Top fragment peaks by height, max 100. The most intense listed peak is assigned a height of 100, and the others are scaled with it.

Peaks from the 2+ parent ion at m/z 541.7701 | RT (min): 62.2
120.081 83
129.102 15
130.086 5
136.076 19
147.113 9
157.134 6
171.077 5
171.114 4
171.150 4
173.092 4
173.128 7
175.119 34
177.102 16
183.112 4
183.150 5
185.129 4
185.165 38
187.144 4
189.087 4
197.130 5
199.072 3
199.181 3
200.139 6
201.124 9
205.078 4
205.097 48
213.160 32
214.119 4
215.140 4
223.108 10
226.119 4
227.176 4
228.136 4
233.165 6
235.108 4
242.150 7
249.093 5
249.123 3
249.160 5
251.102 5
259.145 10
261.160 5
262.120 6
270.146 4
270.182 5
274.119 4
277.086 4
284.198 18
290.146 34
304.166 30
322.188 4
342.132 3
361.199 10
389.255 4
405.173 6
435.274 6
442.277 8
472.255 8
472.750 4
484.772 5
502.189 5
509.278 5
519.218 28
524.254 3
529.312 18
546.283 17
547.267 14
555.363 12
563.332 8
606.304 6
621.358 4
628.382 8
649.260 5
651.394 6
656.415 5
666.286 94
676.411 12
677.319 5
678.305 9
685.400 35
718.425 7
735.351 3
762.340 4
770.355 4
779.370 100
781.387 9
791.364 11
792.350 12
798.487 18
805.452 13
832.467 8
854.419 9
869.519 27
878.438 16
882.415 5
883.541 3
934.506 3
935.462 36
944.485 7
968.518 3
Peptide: FGVIFNDDR
Confidence in the match: 99%
Molecular formula: C49H71N13O15; Calculated mass: 1081.5193 Da; Precursor error: +5.9 ppm; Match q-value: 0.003; Stretches of unproven order: none
Assigned peaks: 779.37: y6, 666.29: y5, 120.08: imm F, 205.10: b2, 185.17: int(VI-CO), 935.46: y8, 175.12: y1, 290.15: y2, 213.16: int(VI), 304.17: b3, 519.22: y4, 177.10: a2, 878.44: y7, 262.12: int(FN), 405.17: y3, 233.17: int(IF-CO), 270.18: int(GVI), 649.26: y5-NH3, 502.19: y4-NH3, 261.16: int(IF), 762.34: y6-NH3

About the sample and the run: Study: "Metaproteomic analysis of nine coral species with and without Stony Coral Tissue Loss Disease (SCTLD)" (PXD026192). Conditions of this sample: organism: Colpophyllia natans; material: coral nubbin (tissue with skeleton). Digestion enzyme: trypsin. Measured on Orbitrap Fusion Lumos.